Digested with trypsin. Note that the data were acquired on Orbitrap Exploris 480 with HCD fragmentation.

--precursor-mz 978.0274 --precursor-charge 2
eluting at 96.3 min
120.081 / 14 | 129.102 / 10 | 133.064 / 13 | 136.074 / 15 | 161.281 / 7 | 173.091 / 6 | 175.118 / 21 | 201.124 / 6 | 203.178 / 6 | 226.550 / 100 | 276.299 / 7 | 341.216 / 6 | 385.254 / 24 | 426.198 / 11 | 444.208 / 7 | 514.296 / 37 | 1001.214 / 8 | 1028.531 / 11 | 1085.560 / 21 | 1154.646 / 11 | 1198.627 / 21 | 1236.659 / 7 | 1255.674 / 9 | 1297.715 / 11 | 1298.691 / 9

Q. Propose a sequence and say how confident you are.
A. AGDTVITVIGNLTADPELR - 99%

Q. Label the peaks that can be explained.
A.
int(TA): 173.091
y1: 175.118
int(TV): 201.124
b5-18: 426.198
b5: 444.208
y4: 514.296
y9: 1028.531
y10: 1085.560
b12: 1154.646
y11: 1198.627
b13: 1255.674
y12: 1297.715